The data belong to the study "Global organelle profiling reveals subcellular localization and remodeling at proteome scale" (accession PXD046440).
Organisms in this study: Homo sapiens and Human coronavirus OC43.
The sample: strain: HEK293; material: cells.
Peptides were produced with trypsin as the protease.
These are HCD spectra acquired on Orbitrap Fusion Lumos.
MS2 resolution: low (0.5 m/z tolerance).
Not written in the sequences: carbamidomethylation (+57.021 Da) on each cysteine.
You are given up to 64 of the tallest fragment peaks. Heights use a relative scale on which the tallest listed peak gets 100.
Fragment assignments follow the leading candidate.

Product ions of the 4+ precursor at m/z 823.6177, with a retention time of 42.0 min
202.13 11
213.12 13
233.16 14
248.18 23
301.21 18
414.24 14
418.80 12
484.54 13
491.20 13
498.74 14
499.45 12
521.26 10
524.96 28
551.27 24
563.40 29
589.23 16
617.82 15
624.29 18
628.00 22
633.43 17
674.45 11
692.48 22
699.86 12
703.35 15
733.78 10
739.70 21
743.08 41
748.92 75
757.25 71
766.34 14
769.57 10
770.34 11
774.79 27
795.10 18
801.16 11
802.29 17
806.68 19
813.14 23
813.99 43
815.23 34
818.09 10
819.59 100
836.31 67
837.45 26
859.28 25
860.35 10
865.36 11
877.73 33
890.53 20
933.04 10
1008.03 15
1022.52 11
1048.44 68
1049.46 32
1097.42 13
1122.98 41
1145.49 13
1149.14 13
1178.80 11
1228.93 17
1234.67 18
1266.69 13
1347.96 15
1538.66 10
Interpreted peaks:
248.18: y2
418.80: y7 2+
498.74: b8 2+
524.96: y9 2+
563.40: b9 2+
589.23: b4
617.82: b15 3+
624.29: y5
628.00: b10 2+
692.48: b11 2+
703.35: b5
748.92: b18 3+
757.25: b12 2+
766.34: y19 3+
770.34: y13 2+
802.29: b6
836.31: y7
837.45: y7 13C
859.28: b7
860.35: b7 13C
877.73: b14 2+
890.53: y15 2+
1048.44: y9
1049.46: y9 13C
1122.98: b18 2+
1228.93: b20 2+
1538.66: y13
Possible identities:
* DRWMNVGHEEEELKPYTEPDPDFNDTK: 0.99
Mass error: -1.4 ppm
Bonds covered: 15 of 26
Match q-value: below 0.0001
Source protein: Serine/threonine-protein kinase MARK1 (MARK1, Q9P0L2)
Taxon: Homo sapiens
Neutral mass: 3290.442 Da
Stretches of unproven order: D1-M4, L13-K14, Y16-E18, P19-D20, P21-D22, F23-D25, T26-K27